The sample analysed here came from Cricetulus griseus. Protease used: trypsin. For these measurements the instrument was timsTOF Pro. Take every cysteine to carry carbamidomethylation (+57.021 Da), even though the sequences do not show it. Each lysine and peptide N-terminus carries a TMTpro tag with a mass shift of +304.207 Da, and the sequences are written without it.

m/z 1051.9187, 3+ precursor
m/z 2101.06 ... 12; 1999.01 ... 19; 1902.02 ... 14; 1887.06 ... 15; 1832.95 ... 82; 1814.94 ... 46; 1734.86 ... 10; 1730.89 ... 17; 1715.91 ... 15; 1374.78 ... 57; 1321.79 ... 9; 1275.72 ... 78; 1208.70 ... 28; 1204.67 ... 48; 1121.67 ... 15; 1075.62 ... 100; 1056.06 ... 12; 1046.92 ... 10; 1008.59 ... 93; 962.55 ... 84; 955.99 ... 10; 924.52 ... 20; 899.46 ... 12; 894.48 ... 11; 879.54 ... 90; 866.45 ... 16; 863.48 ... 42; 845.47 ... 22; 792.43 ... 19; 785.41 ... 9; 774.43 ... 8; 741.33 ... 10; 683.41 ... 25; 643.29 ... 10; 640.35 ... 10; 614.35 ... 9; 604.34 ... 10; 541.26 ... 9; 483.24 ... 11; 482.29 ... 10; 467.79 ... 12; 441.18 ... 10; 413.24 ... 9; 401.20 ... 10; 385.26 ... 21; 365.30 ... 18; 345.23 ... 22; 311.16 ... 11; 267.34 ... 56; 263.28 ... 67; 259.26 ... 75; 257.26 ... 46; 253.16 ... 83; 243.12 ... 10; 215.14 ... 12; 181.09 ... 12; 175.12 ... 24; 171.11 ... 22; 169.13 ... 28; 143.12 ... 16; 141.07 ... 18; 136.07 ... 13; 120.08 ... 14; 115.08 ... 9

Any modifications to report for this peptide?
No, there is none to report.

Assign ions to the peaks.
y1 = 175.12; y3 = 385.26; y6 = 683.41; y8 = 879.54; y9 = 1008.59; y10 = 1121.67; y11 = 1208.70; y12 = 1321.79; b5 = 792.43; b6 = 863.48; b7 = 962.55; b8 = 1075.62; b9 = 1204.67; b10 = 1275.72; b11 = 1374.78; b15 = 1832.95; b5-18 = 774.43; b6-18 = 845.47; b15-18 = 1814.94; internal TL = 215.14; internal ELAS = 401.20

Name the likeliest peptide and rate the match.
SELASAVLEAVENNTLSIEPVGLQPIR (very strong, 99%)

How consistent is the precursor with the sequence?
Referenced to the computed m/z of 1051.9157, the error is +2.8 ppm.